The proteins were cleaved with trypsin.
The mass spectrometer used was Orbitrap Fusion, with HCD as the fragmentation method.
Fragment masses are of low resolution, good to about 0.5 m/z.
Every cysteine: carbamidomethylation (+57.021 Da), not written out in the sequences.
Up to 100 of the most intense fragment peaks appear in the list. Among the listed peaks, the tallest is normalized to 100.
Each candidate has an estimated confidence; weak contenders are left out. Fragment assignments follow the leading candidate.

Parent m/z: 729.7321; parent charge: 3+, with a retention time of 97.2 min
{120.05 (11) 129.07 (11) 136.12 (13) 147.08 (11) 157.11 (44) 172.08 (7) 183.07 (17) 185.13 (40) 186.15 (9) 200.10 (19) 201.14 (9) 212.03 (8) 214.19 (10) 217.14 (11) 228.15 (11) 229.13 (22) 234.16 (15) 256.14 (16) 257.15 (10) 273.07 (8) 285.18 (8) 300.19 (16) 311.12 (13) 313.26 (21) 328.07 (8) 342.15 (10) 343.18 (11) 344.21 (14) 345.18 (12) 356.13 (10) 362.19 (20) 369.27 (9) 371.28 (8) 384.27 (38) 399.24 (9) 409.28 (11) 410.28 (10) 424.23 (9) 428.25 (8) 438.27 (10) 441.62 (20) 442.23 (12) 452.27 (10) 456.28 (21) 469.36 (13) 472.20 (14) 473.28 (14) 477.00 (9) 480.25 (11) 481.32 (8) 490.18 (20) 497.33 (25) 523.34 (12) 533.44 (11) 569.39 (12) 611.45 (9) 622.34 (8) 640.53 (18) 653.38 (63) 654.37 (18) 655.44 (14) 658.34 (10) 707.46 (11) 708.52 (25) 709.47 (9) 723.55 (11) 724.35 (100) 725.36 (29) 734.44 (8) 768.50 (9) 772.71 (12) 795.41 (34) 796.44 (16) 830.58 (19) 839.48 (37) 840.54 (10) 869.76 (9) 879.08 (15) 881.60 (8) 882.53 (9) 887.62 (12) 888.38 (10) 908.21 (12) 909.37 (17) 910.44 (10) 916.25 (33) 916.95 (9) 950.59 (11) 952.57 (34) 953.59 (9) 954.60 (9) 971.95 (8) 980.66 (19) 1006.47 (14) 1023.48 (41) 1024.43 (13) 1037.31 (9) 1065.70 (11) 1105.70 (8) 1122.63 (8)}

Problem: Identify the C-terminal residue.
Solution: That is lysine (K).

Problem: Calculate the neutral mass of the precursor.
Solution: (m/z − 1.00728) × 3 = 2186.174 Da.

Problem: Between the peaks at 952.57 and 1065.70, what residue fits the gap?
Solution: Difference 113.13, in line with leucine or isoleucine (L/I) (residue mass 113.08).

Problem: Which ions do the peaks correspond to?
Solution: 724.35 is y6 | 653.38 is y5 | 157.11 is a2 | 1023.48 is y9 | 185.13 is b2 | 384.27 is b4 | 839.48 is b9 | 952.57 is b10 | 795.41 is y7 | 725.36 is y6 13C | 497.33 is b5 | 362.19 is y3 | 490.18 is y4 | 654.37 is y5 13C | 909.37 is y8 | 796.44 is y7 13C | 256.14 is b3 | 234.16 is y2 | 1006.47 is y9-NH3 | 473.28 is y4-NH3 | 344.21 is y3-H2O | 136.12 is immonium Y | 1024.43 is y9 13C | 469.36 is a5 | 1065.70 is b11 | 480.25 is b5-NH3 | 533.44 is b11^2 | 147.08 is y1 | 217.14 is y2-NH3 | 707.46 is b8-NH3 | 228.15 is a3 | 840.54 is b9 13C | 910.44 is y8 13C | 611.45 is b7 | 477.00 is b10^2 | 953.59 is b10 13C | 1122.63 is y10

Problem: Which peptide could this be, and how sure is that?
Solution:
#1 AIAQLGGLDLLVNNAAYQQSK, 0.99

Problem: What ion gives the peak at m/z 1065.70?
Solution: The ion at m/z 1065.70 is b11, corresponding to the first 11 residues (AIAQLGGLDLL), charge 1+.

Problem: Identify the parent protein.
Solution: SDR family oxidoreductase (N4G62_01790, A0ABU5LLE8, Sphingomonas sanguinis), residues 122 to 142.

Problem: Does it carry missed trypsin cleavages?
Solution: No site was missed.